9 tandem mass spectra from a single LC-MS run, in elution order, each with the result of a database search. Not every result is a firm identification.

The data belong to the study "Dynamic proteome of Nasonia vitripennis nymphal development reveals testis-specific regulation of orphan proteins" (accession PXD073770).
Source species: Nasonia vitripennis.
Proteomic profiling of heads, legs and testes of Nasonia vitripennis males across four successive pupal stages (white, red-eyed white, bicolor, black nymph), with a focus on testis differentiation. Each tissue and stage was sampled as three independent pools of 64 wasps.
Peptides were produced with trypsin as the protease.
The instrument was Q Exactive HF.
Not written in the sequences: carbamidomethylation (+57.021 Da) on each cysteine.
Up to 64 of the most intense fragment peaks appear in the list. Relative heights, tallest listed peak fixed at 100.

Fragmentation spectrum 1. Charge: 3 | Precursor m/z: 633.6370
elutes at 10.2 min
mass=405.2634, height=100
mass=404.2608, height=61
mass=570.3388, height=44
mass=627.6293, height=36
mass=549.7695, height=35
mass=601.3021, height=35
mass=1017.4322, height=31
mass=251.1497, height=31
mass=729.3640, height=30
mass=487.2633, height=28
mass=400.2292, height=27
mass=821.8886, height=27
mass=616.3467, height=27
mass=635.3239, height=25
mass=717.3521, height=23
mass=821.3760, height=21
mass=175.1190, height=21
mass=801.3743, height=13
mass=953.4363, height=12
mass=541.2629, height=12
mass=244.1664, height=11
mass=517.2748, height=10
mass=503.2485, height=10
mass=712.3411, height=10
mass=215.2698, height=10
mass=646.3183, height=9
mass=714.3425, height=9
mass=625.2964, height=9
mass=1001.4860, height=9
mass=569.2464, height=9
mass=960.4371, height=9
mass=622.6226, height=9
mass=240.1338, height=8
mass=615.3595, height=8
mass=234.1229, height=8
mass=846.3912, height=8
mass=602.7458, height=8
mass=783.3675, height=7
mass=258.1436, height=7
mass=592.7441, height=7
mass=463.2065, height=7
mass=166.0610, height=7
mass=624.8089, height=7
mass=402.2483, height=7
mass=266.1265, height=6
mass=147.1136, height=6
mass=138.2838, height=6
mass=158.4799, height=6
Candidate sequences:
  KETSGPNSPGSQQNSPGAR (confidence 99%)
Mods: none
Formula: C75H123N27O31
Calculated mass: 1897.8878 Da
Residues the ladder does not order: K1-E2, T3-G5, P6-N7, G10-Q12, P16-A18
Annotation:
parent-H2O+++ 627.6293
y11++ 549.7695
y6+ 601.3021
y7+ 729.3640
y5+ 487.2633
y4+ 400.2292
y17++ 821.3760
y1+ 175.1190
b8+ 801.3743
y11-NH3++ 541.2629
b5+ 503.2485
y7-NH3+ 712.3411
b7+ 714.3425
y10+ 1001.4860
b2-H2O+ 240.1338
b8-H2O+ 783.3675
b2+ 258.1436

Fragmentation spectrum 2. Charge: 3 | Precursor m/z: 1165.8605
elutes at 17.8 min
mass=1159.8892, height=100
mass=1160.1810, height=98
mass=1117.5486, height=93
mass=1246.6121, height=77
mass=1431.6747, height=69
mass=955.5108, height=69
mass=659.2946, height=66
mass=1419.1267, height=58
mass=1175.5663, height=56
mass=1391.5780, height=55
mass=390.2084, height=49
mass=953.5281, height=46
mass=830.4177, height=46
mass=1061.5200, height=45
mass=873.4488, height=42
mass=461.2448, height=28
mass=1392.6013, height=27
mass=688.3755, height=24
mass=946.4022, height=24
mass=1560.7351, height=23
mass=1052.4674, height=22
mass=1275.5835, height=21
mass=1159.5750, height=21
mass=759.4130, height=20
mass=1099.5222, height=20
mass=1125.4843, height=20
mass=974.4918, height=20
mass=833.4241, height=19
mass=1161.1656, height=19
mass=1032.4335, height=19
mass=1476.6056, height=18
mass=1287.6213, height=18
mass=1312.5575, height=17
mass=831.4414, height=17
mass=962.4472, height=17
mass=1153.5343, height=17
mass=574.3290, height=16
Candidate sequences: no peptide assigned

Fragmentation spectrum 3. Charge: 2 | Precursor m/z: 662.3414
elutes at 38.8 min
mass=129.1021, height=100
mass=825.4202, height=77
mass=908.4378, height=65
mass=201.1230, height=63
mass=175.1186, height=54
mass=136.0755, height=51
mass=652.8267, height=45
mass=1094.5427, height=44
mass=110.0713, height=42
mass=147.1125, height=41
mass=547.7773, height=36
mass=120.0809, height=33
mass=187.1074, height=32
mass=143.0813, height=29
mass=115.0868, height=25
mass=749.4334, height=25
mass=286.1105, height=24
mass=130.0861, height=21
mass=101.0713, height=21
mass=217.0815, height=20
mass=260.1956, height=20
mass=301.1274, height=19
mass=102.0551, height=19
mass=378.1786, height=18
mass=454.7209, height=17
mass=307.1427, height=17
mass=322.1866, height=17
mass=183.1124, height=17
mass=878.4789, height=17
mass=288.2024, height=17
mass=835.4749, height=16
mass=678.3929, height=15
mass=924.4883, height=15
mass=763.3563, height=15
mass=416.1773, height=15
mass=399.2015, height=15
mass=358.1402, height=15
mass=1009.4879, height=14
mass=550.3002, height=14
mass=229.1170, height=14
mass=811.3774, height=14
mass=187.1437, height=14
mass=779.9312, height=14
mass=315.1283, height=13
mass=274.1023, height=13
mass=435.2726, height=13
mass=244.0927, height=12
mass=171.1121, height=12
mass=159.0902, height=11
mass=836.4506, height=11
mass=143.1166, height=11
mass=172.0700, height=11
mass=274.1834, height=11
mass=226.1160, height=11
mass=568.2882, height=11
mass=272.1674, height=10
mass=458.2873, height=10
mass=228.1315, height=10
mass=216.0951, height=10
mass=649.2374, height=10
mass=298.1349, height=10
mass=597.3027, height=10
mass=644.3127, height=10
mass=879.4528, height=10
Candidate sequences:
  EVSEEAKDFIR isolated at M+1 (confidence 90%)
Mods: none
Formula: C57H91N15O21
Calculated mass: 1321.6514 Da
Residues the ladder does not order: S3-E4
Annotation:
a2+ 201.1230
y1+ 175.1186
parent-H2O++ 652.8267
y9+ 1094.5427
y9++ 547.7773
imm. F 120.0809
y6+ 749.4334
a1+ 102.0551
b7-H2O++ 378.1786
y7+ 878.4789
y2+ 288.2024
y5+ 678.3929
y4+ 550.3002
b2+ 229.1170
y3+ 435.2726
b3-H2O+ 298.1349
y10++ 597.3027

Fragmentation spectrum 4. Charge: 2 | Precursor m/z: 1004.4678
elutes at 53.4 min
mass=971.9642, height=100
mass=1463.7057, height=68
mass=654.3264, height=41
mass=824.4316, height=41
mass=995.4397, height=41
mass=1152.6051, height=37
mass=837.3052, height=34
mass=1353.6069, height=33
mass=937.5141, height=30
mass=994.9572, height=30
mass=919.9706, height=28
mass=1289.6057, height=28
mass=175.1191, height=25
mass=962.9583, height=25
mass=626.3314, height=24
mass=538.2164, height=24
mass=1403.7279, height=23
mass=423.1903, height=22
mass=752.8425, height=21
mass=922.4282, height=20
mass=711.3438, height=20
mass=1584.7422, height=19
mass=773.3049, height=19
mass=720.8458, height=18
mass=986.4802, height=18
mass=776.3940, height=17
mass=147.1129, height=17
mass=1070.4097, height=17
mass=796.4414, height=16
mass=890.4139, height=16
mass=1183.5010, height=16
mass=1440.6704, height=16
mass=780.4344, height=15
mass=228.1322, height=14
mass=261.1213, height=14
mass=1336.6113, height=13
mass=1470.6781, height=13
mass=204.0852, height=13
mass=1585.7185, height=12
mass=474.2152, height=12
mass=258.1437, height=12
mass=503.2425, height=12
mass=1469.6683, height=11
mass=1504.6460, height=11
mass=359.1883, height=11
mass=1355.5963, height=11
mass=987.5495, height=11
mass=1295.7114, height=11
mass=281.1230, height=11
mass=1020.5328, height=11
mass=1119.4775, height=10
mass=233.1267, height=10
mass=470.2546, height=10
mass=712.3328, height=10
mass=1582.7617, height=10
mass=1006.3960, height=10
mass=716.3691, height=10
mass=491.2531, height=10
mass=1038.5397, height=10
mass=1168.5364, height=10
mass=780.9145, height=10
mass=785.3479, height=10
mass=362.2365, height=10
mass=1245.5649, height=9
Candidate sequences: unknown

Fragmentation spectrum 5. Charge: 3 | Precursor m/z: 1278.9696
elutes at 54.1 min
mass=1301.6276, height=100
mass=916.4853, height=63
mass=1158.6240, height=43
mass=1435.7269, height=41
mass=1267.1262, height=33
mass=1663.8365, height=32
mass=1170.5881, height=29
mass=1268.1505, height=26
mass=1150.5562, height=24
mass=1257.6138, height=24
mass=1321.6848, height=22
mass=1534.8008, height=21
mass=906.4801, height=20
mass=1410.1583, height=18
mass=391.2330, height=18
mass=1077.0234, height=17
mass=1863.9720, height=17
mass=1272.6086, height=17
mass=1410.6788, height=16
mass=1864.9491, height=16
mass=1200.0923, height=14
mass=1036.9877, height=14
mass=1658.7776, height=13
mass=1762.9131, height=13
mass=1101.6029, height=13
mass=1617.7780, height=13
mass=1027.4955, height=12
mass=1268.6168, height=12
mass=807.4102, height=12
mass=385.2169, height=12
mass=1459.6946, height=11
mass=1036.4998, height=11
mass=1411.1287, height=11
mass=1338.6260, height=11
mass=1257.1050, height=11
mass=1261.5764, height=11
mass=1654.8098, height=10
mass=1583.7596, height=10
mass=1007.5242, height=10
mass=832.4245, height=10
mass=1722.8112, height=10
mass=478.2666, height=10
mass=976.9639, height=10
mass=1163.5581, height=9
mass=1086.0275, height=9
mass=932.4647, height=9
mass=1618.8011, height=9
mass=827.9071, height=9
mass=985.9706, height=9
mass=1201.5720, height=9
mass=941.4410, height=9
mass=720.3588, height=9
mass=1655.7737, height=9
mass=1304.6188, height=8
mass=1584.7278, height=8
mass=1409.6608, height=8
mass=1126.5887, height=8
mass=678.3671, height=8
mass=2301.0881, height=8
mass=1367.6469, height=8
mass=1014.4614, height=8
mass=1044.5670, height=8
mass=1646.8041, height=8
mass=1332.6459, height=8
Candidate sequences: not identified

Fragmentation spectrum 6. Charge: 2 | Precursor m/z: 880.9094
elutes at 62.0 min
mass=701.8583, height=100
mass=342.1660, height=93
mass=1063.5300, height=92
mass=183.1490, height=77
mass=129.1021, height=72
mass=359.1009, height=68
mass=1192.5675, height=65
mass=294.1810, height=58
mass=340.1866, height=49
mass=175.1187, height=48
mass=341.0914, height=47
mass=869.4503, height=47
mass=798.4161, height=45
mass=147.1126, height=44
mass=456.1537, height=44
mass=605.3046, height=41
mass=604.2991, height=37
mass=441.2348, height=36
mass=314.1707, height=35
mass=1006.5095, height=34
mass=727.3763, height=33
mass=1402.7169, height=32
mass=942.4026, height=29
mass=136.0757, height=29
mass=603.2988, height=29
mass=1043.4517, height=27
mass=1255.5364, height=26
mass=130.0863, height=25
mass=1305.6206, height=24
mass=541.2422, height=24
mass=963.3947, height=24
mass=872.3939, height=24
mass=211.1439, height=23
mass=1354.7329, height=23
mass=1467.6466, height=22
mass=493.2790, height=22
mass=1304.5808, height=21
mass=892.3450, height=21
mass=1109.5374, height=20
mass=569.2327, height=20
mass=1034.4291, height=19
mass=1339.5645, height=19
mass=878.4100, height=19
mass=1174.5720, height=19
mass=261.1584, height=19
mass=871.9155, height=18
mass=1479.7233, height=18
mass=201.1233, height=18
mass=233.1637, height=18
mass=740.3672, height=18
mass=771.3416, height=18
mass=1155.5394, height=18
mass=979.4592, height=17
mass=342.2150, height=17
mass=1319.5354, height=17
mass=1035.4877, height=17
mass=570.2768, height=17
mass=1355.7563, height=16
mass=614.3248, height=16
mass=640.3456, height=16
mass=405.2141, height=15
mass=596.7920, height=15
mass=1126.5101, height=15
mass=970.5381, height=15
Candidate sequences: unidentified

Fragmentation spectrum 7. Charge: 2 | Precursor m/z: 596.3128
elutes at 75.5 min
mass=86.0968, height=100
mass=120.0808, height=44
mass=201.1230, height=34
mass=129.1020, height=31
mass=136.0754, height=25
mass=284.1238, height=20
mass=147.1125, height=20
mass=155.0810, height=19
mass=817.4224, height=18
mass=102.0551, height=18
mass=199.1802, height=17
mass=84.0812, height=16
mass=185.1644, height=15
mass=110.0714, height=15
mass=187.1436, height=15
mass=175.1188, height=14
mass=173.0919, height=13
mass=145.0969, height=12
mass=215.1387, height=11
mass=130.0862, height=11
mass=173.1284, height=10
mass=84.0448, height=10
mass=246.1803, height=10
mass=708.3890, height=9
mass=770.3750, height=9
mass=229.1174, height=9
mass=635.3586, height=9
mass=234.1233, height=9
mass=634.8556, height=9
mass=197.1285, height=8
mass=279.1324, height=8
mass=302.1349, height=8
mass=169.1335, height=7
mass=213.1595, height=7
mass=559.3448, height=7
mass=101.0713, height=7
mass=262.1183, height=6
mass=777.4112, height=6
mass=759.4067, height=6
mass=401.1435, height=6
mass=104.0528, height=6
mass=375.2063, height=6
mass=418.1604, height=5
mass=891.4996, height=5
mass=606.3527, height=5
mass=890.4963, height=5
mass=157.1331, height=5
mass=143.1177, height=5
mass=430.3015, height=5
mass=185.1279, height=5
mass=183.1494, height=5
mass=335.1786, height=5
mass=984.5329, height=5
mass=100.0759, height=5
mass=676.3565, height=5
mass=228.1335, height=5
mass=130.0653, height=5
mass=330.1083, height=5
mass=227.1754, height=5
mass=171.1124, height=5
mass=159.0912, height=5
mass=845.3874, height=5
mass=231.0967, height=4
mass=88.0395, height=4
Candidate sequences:
  TADIKSEDGKK (confidence 40%)
  something else (confidence 60%)
Annotation:
imm. L/I 86.0968
y1-H2O+ 129.1020
y1+ 147.1125
b2-H2O+ 155.0810
imm. E 102.0551
imm. K-NH3 84.0812
b2+ 173.0919
a2+ 145.0969
y1-NH3+ 130.0862
imm. E-H2O 84.0448
imm. D 88.0395

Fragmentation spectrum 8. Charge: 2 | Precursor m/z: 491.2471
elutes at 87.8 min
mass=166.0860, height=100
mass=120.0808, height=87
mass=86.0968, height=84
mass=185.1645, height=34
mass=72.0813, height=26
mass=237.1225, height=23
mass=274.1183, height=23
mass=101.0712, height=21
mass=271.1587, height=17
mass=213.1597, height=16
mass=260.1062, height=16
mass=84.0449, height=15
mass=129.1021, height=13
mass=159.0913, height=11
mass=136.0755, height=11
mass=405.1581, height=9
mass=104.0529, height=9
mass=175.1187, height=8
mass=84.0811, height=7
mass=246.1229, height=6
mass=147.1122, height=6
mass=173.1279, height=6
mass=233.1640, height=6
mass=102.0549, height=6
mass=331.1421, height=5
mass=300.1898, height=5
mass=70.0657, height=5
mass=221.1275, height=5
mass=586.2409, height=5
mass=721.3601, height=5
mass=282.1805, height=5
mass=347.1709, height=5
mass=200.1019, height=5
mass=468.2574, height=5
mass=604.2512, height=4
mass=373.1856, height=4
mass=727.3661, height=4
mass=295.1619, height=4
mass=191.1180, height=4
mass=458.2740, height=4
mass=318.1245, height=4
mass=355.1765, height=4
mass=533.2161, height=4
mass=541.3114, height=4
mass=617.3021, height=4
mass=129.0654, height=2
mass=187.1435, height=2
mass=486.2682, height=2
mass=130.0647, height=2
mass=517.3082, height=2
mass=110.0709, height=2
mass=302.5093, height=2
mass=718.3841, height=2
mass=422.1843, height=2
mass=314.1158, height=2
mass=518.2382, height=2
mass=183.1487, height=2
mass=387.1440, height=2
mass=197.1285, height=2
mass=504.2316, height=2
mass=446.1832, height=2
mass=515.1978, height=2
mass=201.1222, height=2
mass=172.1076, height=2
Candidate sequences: no peptide assigned

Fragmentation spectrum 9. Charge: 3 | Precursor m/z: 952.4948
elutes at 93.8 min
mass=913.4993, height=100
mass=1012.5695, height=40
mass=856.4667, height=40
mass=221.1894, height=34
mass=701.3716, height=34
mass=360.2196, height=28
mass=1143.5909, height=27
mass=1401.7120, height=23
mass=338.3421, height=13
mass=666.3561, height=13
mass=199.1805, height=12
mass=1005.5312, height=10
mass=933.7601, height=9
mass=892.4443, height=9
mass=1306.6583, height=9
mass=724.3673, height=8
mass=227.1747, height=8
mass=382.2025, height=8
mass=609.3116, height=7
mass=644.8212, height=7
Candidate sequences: unidentified